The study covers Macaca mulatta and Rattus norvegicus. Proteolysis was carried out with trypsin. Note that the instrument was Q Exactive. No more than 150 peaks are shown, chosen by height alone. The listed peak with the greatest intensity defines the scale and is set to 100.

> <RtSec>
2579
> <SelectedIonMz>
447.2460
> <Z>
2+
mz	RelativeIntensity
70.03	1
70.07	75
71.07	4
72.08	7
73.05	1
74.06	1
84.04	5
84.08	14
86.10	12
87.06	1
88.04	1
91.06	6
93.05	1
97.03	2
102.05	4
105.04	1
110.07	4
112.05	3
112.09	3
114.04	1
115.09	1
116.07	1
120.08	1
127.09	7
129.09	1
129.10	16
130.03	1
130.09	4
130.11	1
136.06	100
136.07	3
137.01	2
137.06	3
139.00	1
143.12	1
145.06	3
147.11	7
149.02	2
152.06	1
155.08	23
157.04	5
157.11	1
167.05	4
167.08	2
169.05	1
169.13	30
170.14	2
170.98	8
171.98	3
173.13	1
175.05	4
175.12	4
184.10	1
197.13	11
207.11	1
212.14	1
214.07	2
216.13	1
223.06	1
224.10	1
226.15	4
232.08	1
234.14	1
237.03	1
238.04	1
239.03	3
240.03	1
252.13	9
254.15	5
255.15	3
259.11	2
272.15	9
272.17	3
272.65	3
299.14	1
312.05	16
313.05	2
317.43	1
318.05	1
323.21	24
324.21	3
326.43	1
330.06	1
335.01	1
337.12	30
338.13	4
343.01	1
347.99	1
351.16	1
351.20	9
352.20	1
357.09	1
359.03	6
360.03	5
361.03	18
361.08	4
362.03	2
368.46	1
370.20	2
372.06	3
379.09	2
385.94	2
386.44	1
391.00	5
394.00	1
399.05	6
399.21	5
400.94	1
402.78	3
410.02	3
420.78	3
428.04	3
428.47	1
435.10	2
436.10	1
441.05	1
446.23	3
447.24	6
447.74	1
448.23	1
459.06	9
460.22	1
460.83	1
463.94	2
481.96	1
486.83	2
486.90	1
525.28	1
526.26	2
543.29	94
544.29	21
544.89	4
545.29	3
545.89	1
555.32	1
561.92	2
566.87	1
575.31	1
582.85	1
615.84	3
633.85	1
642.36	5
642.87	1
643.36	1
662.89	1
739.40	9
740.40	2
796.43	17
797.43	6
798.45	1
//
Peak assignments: y1 +R = 175.12, y2 +P = 272.17, y5 +SSP = 543.29, y5²⁺ = 272.15, y6 +V = 642.36, y7 +P = 739.40, y7²⁺ = 370.20, b2 +GP = 155.08, b3 +P = 252.13, b4 +V = 351.20, y1-H2O = 157.11, y2-NH3 = 255.15, y5-H2O = 525.28, y5-NH3 = 526.26, a2 = 127.09, a4 = 323.21, prec²⁺ = 447.24, imm P = 70.07, imm V = 72.08, imm R-NH3 = 112.09, imm P+i = 71.07, y5²⁺+i = 272.65, a4+i = 324.21, b4+i = 352.20, prec²⁺+i = 447.74, y5+i = 544.29, y5+2i = 545.29, y6+i = 643.36, y7+i = 740.40
ID: GPPVSSPPR (favoured, 70%)
Neutral mass: 892.477 Da